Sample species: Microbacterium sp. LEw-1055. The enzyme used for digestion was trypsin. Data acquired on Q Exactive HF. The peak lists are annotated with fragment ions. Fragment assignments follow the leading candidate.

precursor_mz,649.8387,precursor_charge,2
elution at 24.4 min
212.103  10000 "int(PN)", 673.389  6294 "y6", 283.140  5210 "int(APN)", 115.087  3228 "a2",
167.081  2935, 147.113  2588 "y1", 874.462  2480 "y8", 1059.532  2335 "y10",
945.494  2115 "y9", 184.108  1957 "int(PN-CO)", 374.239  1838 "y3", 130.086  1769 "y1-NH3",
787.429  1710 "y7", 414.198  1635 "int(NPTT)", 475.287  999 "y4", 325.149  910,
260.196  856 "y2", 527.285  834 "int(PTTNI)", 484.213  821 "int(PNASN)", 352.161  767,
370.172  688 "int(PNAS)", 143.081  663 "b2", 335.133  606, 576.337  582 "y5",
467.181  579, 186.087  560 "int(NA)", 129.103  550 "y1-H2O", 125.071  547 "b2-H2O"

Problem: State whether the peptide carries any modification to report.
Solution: Nope.

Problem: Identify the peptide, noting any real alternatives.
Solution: {"AAPNASNPTTNIK": "99%"}

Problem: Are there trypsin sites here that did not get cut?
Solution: It has none.

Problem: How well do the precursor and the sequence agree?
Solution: m/z calculated: 649.8386. Resulting error: +0.2 ppm.

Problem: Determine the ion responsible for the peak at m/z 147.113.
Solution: The ion y1 gives the peak at m/z 147.113; it corresponds to the last residue (K), charge 1+.

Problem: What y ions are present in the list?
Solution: y1, y2, y3, y4, y5, y6, y7, y8, y9 and y10.